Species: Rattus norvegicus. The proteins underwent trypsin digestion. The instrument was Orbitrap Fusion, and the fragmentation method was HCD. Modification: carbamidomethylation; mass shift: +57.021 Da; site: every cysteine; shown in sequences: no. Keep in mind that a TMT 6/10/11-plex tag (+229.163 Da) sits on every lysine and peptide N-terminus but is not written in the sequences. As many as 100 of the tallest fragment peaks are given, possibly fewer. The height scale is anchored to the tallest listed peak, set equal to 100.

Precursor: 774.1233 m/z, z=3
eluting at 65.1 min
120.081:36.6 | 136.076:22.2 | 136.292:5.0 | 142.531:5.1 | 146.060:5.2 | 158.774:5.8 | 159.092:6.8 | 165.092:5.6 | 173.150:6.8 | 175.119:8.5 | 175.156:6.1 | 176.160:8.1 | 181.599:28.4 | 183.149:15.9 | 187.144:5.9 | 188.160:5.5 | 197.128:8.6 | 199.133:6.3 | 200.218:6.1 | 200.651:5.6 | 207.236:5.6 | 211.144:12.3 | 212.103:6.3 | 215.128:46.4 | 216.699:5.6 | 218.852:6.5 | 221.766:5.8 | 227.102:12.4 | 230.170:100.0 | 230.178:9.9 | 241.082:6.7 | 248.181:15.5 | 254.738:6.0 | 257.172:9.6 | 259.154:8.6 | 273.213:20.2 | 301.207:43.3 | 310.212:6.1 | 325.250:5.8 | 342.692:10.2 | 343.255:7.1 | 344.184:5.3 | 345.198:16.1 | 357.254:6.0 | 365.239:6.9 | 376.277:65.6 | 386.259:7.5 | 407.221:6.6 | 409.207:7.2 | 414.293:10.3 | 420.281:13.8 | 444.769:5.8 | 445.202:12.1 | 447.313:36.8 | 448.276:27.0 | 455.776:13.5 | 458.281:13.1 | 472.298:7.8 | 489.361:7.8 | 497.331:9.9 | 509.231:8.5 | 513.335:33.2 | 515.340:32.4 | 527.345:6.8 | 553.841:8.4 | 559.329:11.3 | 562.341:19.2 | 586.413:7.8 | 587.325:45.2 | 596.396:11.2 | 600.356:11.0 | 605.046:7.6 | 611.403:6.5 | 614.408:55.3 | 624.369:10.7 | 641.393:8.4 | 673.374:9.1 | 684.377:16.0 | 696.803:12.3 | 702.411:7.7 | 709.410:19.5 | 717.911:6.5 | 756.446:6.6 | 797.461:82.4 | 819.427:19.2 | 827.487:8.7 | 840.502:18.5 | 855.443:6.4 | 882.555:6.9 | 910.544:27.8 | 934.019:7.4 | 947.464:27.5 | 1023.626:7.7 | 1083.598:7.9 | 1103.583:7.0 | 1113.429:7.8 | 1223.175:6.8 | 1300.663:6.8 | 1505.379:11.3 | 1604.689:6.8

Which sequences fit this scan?
DLEPLILTIEEAIQHK (confident, 99%)

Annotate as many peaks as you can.
376.277 [y_1] | 513.335 [y_2] | 257.172 [y_2++] | 641.393 [y_3] | 1083.598 [y_7] | 345.198 [b_1] | 458.281 [b_2] | 587.325 [b_3] | 684.377 [b_4] | 797.461 [b_5] | 910.544 [b_6] | 1023.626 [b_7] | 624.369 [y_3-NH3] | 559.329 [a_3] | 882.555 [a_6] | 344.184 [internal TIE] | 230.170 [whole tag]

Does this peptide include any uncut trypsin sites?
No.